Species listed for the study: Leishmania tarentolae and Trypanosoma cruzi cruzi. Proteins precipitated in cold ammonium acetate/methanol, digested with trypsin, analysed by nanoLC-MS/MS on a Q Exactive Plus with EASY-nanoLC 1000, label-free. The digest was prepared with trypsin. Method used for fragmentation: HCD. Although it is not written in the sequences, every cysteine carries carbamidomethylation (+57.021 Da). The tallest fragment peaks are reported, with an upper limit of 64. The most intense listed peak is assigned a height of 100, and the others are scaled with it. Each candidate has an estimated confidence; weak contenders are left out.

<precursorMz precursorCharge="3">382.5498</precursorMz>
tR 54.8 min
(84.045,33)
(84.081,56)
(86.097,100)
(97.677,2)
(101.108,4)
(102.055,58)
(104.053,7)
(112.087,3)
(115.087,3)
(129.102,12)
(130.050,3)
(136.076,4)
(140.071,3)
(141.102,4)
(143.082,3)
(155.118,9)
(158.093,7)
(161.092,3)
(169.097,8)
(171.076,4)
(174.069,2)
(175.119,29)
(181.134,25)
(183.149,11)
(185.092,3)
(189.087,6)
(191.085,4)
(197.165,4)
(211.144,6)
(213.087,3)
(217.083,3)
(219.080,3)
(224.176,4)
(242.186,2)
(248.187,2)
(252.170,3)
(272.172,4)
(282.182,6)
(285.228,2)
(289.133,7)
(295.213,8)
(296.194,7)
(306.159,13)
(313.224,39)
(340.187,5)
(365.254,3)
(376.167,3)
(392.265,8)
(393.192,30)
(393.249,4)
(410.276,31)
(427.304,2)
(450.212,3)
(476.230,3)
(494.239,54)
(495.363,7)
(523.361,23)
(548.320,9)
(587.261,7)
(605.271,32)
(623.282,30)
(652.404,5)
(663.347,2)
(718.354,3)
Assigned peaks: 175.119 is y1 | 306.159 is y2 | 393.192 is y3 | 494.239 is y4 | 623.282 is y5 | 242.186 is b2 | 313.224 is b3 | 410.276 is b4 | 523.361 is b5 | 652.404 is b6 | 158.093 is y1-NH3 | 289.133 is y2-NH3 | 376.167 is y3-NH3 | 476.230 is y4-H2O | 605.271 is y5-H2O | 718.354 is y6-H2O | 224.176 is b2-H2O | 295.213 is b3-H2O | 296.194 is b3-NH3 | 392.265 is b4-H2O | 393.249 is b4-NH3 | 101.108 is a1 | 285.228 is a3 | 495.363 is a5 | 141.102 is AP-CO internal | 161.092 is TS-CO internal | 169.097 is AP internal | 171.076 is TS-H2O internal | 183.149 is PI-CO internal | 189.087 is TS internal | 191.085 is SM-CO internal | 211.144 is PI internal | 219.080 is SM internal | 282.182 is LAP internal | 340.187 is PIE internal | 84.045 is Imm-E-H2O | 84.081 is Imm-K-NH3 | 86.097 is Imm-L/I | 102.055 is Imm-E | 104.053 is Imm-M | 112.087 is Imm-R-NH3
Best match: KLAPIETSMR
ID confidence: 0.99
Modified residues: none; Molecular formula: C49H88N14O15S; Cleavages seen: 8 of 9; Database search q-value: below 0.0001